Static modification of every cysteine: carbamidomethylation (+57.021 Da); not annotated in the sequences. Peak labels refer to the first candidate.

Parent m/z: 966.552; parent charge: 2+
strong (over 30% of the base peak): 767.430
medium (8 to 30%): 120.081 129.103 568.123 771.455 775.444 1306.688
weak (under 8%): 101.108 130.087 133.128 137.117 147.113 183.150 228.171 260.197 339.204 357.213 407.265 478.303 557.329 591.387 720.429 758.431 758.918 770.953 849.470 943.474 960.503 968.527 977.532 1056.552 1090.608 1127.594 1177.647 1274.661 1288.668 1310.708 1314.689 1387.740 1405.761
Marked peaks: 147.113: y1, 260.197: y2, 407.265: y3, 478.303: y4, 591.387: y5, 720.429: y6, 849.470: y7, 977.532: y8, 1090.608: y9, 1177.647: y10, 1306.688: y11, 1405.761: y12, 767.430: y13++, 129.103: y1-H2O, 130.087: y1-NH3, 960.503: y8-NH3, 1288.668: y11-H2O, 1387.740: y12-H2O, 758.431: y13-H2O++, 758.918: y13-NH3++, 228.171: KV internal, 339.204: KVE-H2O internal, 357.213: KVE internal, 101.108: immonium K, 120.081: immonium F
Peptide candidates:
1. LERKVESLQEEIAFLK (90%)
Theoretical neutral mass: 1931.0728 Da; Organism: Homo sapiens

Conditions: Species of origin: Homo sapiens. Sample conditions: material: cultured cells; method: SILAC triplex (light, medium, heavy), Q Exactive HCD DDA; mixed cell types: embryonic stem cells, embryonic stem cell-derived MSC, bone marrow-derived MSC; extract: chromatin-bound protein fraction; fraction: 3. Fragmentation mode: HCD.